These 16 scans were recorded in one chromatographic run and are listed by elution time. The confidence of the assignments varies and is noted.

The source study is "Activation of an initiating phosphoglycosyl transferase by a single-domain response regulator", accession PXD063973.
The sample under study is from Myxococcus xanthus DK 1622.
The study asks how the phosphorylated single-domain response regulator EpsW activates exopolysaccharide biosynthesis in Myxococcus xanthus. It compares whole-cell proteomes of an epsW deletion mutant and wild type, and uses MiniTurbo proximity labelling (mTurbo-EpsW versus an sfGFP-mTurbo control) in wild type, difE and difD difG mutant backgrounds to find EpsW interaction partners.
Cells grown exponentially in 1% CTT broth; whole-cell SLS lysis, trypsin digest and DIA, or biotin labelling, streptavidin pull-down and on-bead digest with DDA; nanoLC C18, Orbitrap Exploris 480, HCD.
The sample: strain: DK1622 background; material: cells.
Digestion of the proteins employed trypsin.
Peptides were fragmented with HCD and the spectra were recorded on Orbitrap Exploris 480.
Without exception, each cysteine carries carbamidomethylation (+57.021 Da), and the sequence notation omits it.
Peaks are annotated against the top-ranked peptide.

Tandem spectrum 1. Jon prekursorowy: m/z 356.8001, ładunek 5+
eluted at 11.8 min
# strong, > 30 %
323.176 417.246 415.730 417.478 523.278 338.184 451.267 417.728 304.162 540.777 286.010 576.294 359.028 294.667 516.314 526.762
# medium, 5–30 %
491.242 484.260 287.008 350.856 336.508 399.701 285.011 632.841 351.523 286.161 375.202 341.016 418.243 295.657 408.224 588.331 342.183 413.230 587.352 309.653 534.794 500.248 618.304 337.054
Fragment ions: {"y2": 304.162, "y3": 417.246, "int. VDRE": 500.248, "y4": 516.314, "y13³⁺": 523.278, "y9²⁺": 534.794, "y5": 587.352, "b11²⁺": 632.841}
Best candidate: LVDREVSKEHAVIER
Match probability: 90%

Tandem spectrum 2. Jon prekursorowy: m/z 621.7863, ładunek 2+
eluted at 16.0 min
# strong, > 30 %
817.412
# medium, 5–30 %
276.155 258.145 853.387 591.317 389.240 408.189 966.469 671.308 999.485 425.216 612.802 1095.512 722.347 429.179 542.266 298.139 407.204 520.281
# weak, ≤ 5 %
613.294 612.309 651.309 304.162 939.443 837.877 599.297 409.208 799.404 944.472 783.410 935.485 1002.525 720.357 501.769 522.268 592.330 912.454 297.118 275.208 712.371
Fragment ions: {"y6": 712.371, "y7": 783.410, "y8": 912.454, "y9-CH4SO": 935.485, "y9": 999.485}
Best candidate: NESEALM(+15.99)AAYK
Match probability: 90%

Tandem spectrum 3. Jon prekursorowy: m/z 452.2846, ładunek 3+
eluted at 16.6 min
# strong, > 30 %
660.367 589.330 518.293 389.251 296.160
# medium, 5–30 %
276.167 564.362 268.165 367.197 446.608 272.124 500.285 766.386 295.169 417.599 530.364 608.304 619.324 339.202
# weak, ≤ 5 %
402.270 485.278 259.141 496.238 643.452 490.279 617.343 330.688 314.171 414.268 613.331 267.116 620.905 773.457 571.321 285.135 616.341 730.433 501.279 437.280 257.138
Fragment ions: {"b3-NH3": 339.202, "y4": 402.270, "prec-NH3³⁺": 446.608, "b4": 485.278, "y5": 530.364, "y11²⁺": 564.362, "b6": 613.331, "y12²⁺": 620.905, "y6": 643.452}
Best candidate: NLKEGAVLKGVVK
Match probability: 90%
Apparently also in the isolation window: ELAAEITR (2+), giving y2 276.167, b3 314.171, y3 389.251, y4 518.293, y5 589.330, y6 660.367, y7 773.457

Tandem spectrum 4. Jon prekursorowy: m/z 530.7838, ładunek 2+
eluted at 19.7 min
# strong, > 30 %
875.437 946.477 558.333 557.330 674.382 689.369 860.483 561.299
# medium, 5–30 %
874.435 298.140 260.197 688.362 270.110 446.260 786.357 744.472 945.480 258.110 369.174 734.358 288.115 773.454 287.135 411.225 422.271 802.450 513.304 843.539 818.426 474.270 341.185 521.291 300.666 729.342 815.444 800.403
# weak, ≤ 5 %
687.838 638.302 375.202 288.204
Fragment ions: {"b3-H2O": 270.110, "y2-NH3": 287.135, "b3": 288.115, "b4-H2O": 369.174, "y3": 375.202, "y4": 474.270, "y5": 561.299, "y6": 674.382, "y7": 773.454, "y8": 860.483}
Best candidate: AESVLSVAER
Match probability: 99%

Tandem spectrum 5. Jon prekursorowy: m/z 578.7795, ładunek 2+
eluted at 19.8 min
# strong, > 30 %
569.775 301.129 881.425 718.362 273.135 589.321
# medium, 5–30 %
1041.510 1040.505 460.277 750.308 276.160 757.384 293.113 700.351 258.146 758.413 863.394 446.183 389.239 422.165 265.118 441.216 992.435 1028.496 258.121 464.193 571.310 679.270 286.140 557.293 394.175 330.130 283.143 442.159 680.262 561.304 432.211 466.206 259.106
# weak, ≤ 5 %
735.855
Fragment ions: {"b2-H2O": 258.121, "y2-H2O": 258.146, "b2-NH3": 259.106, "int. YE-CO": 265.118, "int. YE": 293.113, "int. EEA": 330.130, "y3": 389.239, "y7-H2O²⁺": 432.211, "y7²⁺": 441.216, "y4": 460.277, "prec-H2O²⁺": 569.775, "y5-H2O": 571.310, "y5": 589.321, "b5-H2O": 679.270, "b5-NH3": 680.262, "y6-H2O": 700.351, "y6": 718.362, "b6-H2O": 750.308, "b7-H2O": 863.394, "y7": 881.425, "b8-H2O": 992.435, "y8": 1028.496}
Best candidate: QFYEEALEK
Match probability: 99%

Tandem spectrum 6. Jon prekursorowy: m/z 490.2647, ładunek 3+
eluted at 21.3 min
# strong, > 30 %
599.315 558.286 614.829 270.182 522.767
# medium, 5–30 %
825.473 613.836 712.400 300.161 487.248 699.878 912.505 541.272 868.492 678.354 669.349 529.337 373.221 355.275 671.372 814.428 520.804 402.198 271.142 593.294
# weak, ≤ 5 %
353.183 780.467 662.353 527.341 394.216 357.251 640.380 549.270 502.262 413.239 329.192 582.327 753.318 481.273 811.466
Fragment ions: {"y3": 357.251, "y7²⁺": 413.239, "y9²⁺": 520.804, "y11²⁺": 613.836, "y12-H2O²⁺": 669.349, "y12²⁺": 678.354, "y7": 825.473, "y8": 912.505}
Best candidate: LEADKSPEELLPK
Match probability: 90%

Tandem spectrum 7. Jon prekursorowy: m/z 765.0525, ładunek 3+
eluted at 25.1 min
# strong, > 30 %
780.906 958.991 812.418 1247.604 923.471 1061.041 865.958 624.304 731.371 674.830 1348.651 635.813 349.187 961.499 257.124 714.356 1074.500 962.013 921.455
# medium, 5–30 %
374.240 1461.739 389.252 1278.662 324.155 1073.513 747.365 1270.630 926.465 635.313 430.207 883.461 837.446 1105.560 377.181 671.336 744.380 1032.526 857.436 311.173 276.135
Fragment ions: {"int. AGF": 276.135, "int. PPE": 324.155, "a4": 349.187, "y4": 374.240, "b4": 377.181, "b5-H2O": 430.207, "y12²⁺": 624.304, "y13²⁺": 674.830, "y14²⁺": 731.371, "y15²⁺": 780.906, "y8": 812.418, "y16²⁺": 837.446, "y17-NH3²⁺": 857.436, "y17²⁺": 865.958, "y18²⁺": 923.471, "y9": 926.465, "y19²⁺": 958.991, "y20²⁺": 1032.526, "y21²⁺": 1061.041, "y12": 1247.604, "y13": 1348.651, "y14": 1461.739}
Best candidate: TAGFADGIVITPSHNPPEDGGIK
Match probability: 99%

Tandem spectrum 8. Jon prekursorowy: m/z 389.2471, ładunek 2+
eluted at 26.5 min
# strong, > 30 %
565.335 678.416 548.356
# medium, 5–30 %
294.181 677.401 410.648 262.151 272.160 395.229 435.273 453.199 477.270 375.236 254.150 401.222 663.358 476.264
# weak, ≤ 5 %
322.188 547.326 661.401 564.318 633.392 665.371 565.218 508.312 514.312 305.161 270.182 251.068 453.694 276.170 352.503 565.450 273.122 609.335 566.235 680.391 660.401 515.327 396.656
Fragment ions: {"int. GLT-H2O": 254.150, "b3": 270.182, "int. GLT": 272.160, "y2-H2O": 276.170, "y2": 294.181, "y3": 395.229, "y4": 508.312, "y5-H2O": 547.326, "y5": 565.335, "y6": 678.416}
Best candidate: VLGLTFK
Match probability: 99%

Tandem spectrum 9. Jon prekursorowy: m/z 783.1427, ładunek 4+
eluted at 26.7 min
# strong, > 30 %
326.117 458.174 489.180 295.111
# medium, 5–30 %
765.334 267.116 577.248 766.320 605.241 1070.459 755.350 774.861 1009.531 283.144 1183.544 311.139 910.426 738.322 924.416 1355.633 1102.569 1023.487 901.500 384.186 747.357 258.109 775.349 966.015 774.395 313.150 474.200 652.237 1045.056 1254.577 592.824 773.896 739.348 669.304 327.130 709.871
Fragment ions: {"y8": 924.416, "y9": 1023.487}
Best candidate: QPAADVVVTATSPNLQGEQTVVTDAQGNYR
Match probability: 60%

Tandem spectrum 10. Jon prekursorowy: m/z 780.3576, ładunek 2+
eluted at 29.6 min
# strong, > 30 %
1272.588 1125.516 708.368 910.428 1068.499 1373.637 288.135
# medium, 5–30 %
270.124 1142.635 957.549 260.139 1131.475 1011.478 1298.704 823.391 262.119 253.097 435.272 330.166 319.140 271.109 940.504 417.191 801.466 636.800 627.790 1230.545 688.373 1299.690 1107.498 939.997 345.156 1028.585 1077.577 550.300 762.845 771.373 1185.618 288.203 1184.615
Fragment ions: {"a2": 260.139, "int. FGG": 262.119, "b2-H2O": 270.124, "b2": 288.135, "y2": 288.203, "b3-H2O": 417.191, "y3": 435.272, "y4": 550.300, "y12-H2O²⁺": 627.790, "y12²⁺": 636.800, "y6": 708.368, "y7": 823.391, "y8": 910.428, "y9": 1011.478, "y10": 1068.499, "y11-H2O": 1107.498, "y11": 1125.516, "y12": 1272.588, "y13": 1373.637}
Best candidate: WTFGGTSDGTDFIR
Match probability: 99%

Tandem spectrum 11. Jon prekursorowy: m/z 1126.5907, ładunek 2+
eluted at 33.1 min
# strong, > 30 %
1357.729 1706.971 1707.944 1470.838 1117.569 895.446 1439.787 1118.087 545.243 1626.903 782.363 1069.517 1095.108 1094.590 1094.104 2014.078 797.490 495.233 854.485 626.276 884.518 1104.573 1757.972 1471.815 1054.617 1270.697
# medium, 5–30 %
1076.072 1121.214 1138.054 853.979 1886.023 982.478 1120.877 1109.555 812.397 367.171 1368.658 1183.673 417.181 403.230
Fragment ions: {"b4": 367.171, "y3": 403.230, "b5": 495.233, "b6": 626.276, "b8": 782.363, "y7": 797.490, "y8": 884.518, "b9": 895.446, "b10": 982.478, "y10": 1054.617, "b11": 1069.517, "y21²⁺": 1076.072, "prec-H2O²⁺": 1117.569, "prec-NH3²⁺": 1118.087, "y11": 1183.673, "y12": 1270.697, "y13": 1357.729, "b14": 1368.658, "y14": 1470.838, "y16": 1626.903, "y17": 1757.972, "y18": 1886.023, "y20": 2014.078}
Best candidate: THGAQMGVISSEGLSPLALVER
Match probability: 99%

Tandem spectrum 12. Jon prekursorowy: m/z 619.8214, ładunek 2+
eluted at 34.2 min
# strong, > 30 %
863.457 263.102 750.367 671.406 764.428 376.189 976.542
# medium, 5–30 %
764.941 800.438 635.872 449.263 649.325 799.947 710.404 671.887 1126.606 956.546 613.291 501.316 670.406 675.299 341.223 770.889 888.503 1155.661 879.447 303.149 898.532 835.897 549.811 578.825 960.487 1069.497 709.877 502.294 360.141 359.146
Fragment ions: {"b2": 263.102, "int. TEE": 360.141, "b3": 376.189, "y5": 649.325, "y6": 750.367, "y7": 863.457, "y8": 976.542}
Best candidate: DFLLTEEMLK
Match probability: 90%

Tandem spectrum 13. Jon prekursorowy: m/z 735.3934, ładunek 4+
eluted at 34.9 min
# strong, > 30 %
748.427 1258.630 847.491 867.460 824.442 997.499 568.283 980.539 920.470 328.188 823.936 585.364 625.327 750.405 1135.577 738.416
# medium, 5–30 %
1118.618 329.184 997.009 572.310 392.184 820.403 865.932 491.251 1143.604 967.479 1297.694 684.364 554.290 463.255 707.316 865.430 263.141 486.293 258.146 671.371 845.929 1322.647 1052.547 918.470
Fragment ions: {"int. GVT": 258.146, "int. VTQ": 329.184, "int. YVE": 392.184, "y4": 486.293, "b6-H2O": 554.290, "b6": 572.310, "y5": 585.364, "b7": 671.371, "y6": 748.427, "y15²⁺": 823.936, "y15²⁺+i": 824.442, "b17-NH3²⁺": 845.929, "y7": 847.491, "b20²⁺": 997.009, "y10": 1118.618}
Best candidate: VQGTSVVVGVTQHAQESLGDVVYVELPK
Match probability: 90%
Apparently also in the isolation window: LVDYIELYSSLR (2+), giving b3 328.188, b4 491.251, y6 738.416, y7 867.460, y9 1143.604, y10 1258.630

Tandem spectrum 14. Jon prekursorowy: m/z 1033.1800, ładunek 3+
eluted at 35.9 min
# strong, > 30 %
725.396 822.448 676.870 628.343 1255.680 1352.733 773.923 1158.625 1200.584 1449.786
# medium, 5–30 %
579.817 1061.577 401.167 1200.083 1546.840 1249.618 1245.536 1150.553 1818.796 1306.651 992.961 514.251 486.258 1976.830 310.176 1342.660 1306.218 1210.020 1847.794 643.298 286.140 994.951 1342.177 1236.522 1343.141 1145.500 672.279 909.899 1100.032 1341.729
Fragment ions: {"y18²⁺": 992.961, "y20²⁺": 1100.032, "y21²⁺": 1150.553, "y22²⁺": 1200.083, "y22²⁺+i": 1200.584, "y23²⁺": 1249.618}
Best candidate: GETQALVVTTLGTSDDEQRLEMLGGMAFK
Match probability: 60%
Apparently also in the isolation window: GLDDIEMDDVDMDRVVGLDGEEAPPPPPPPAQGITAFTR (4+), giving b3 286.140, b4 401.167, b5 514.251, b6 643.298, y10 1061.577, y11 1158.625, y12 1255.680, y13 1352.733, y14 1449.786, y15 1546.840, b16 1818.796

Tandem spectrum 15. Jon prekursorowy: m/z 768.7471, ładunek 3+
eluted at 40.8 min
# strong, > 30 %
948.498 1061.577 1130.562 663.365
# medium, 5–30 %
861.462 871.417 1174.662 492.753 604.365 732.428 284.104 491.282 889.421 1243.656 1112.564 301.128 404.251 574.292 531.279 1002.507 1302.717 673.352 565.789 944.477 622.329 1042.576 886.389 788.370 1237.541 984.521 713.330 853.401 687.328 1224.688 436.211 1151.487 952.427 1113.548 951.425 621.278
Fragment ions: {"y4": 404.251, "y5": 491.282, "y6": 604.365, "b8": 687.328, "y7": 732.428, "b9": 788.370, "y8": 861.462, "b10-H2O": 871.417, "b10": 889.421, "y9": 948.498, "b11": 1002.507, "y10": 1061.577, "b12-H2O": 1112.564, "b12-NH3": 1113.548, "b12": 1130.562, "y11": 1174.662, "b13": 1243.656, "y12": 1302.717}
Best candidate: IGSTGEAATTLQIISEQLSSAVK
Match probability: 99%

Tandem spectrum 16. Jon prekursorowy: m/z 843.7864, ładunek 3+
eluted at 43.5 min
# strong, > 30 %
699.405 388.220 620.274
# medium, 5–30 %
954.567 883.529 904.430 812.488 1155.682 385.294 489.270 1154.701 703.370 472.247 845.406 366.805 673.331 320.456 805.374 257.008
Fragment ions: {"y4": 388.220, "y5-NH3": 472.247, "y5": 489.270, "int. PEYMV": 620.274, "y7": 699.405, "y8": 812.488, "y9": 883.529, "b8": 904.430, "y10": 954.567}
Best candidate: GNLPEYMVPGAFVSLAALPLTPSGK
Match probability: 90%